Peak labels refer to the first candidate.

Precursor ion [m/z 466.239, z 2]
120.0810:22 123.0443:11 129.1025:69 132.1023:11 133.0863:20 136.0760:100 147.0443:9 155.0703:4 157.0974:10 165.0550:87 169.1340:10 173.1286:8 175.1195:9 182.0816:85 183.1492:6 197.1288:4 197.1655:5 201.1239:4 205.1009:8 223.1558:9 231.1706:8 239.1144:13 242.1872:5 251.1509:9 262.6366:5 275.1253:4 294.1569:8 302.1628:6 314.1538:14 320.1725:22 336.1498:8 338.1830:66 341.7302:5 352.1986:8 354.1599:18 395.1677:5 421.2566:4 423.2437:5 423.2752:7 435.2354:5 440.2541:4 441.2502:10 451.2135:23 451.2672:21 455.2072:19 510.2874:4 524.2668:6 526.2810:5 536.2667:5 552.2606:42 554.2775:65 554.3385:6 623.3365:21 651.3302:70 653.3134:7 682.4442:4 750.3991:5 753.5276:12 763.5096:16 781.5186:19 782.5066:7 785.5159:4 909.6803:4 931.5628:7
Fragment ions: 182.0816 y1 +Y, 201.1239 b2 +VT, 338.1830 b3 +H, 451.2672 b4 +I, 554.2775 b5 +C, 651.3302 b6 +P, 750.3991 b7 +V, 320.1725 b3-H2O, 536.2667 b5-H2O, 173.1286 a2, 423.2752 a4, 526.2810 a5, 623.3365 a6, 169.1340 internal PV-CO, 197.1288 internal PV, 223.1558 internal HI-CO, 239.1144 internal TH, 251.1509 internal HI, 314.1538 internal ICP, 352.1986 internal THI, 354.1599 internal HIC, 451.2135 internal HICP, 455.2072 internal THIC, 136.0760 imm Y
Sequences that fit:
1) VTHICPVY - 99%
Calculated mass: 930.4633 Da
Intensity explained: 55%
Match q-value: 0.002
From protein: Actin-related protein 2 (ACTR2, P61160)
Location: 163-170
Species: Homo sapiens
Neutral mass: 930.463 Da
Residues the ladder does not order: V1-T2

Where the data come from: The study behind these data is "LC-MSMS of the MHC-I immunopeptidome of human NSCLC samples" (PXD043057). The origin of the sample is Homo sapiens. Sample conditions: material: lung tumor tissue; clinical group: non-small cell lung carcinoma; extract: MHC class I immunoprecipitation (W6/32), eluted peptides. The spectra come from peptides that were not subjected to protease digestion. Measurements were performed with orbitrap as the instrument.